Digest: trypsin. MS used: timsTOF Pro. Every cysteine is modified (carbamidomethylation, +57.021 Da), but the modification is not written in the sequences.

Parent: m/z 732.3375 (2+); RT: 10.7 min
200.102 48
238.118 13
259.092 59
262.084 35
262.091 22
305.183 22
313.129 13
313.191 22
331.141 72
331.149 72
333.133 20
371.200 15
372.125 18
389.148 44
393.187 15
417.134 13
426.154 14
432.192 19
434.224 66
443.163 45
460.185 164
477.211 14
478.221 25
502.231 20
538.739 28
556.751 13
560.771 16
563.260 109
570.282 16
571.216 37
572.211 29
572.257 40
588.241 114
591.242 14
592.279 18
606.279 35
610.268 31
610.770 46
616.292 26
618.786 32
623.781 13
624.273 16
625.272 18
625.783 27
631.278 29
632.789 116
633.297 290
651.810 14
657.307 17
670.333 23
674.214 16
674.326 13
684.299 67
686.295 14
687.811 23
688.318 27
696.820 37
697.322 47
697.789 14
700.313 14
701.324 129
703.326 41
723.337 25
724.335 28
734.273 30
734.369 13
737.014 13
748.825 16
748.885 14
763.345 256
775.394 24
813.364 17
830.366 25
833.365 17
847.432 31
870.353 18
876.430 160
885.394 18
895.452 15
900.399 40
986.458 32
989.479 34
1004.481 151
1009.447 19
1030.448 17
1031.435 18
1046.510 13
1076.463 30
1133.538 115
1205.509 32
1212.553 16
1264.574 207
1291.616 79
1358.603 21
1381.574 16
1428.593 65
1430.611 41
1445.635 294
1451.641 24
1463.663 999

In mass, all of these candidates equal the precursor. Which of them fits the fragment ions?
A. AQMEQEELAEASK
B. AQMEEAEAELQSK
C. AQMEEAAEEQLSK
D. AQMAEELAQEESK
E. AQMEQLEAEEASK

Option E. Matching the b and y ions to the spectrum gives 13 for A, 8 for B, 8 for C, 6 for D and 17 for E.

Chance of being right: 99%
Peak identities:
y3	305.183
y4	434.224
y5	563.260
y7	763.345
y8	876.430
y9	1004.481
y10	1133.538
y11	1264.574
y11++	632.789
y12++	696.820
b2	200.102
b3	331.141
b4	460.185
b5	588.241
b6	701.324
b7	830.366
b9	1030.448
y6-H2O	616.292
y11-H2O++	623.781
y11-NH3++	624.273
y12-H2O++	687.811
y12-NH3++	688.318
b3-H2O	313.129
b4-NH3	443.163
b5-NH3	571.216
b6-NH3	684.299
a4	432.192
parent-H2O++	723.337
parent	1463.663
internal-QME	389.148
internal-MEQL	502.231
y12++ 13C	697.322